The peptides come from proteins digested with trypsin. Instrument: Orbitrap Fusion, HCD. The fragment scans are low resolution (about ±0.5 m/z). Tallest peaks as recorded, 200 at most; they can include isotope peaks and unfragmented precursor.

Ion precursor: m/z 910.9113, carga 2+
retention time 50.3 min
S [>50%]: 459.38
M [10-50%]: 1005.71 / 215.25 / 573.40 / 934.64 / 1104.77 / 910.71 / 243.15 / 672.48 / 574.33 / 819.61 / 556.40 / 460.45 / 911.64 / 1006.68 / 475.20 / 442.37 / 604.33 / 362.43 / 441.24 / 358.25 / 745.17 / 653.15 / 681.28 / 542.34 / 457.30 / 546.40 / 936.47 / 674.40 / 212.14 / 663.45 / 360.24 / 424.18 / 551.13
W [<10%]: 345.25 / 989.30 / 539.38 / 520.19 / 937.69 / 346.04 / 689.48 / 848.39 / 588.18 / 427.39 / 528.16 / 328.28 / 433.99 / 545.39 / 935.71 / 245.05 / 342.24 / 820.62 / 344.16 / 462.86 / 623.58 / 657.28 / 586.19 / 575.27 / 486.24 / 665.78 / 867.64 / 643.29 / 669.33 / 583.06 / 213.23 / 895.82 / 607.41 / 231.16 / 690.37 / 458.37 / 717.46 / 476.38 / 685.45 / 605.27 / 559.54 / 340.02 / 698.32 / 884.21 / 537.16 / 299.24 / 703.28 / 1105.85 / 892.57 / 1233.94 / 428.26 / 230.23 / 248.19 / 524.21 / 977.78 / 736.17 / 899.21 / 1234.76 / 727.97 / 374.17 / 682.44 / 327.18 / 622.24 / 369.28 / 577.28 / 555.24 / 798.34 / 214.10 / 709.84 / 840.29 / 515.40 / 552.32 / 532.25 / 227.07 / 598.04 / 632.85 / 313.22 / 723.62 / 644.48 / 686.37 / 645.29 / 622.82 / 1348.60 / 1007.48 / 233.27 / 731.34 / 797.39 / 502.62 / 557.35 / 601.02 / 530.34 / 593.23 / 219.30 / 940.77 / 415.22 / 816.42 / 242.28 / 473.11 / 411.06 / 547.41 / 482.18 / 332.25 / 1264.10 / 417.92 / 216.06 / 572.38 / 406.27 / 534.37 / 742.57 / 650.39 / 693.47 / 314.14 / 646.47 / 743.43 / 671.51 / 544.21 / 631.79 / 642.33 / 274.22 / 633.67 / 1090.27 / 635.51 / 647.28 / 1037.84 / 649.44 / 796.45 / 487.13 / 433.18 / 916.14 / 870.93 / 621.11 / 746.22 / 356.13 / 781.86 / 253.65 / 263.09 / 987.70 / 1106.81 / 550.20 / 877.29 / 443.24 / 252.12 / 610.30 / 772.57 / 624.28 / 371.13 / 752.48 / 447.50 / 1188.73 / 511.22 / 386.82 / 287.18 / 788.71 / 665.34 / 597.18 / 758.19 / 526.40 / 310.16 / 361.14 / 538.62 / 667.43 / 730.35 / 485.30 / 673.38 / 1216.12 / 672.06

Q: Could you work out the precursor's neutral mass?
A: Multiplying (m/z − 1.00728) by 2 gives a neutral mass of 1819.808 Da.

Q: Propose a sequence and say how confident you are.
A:
1. LEDDDEVADFVNPNTK	99%

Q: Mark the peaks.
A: 459.38 = y4 | 1005.71 = y9 | 215.25 = a2 | 573.40 = y5 | 934.64 = y8 | 1104.77 = y10 | 243.15 = b2 | 672.48 = y6 | 819.61 = y7 | 556.40 = y5-NH3 | 460.45 = y4+i | 1006.68 = y9+i | 442.37 = y4-NH3 | 362.43 = y3 | 358.25 = b3 | 689.48 = a6 | 935.71 = y8+i | 820.62 = y7+i | 717.46 = b6 | 1105.85 = y10+i | 557.35 = y5-NH3+i | 816.42 = b7 | 443.24 = y4-NH3+i | 673.38 = y6+i

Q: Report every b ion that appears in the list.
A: b2, b3, b6 and b7.

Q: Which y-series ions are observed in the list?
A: y3, y4, y5, y6, y7, y8, y9 and y10.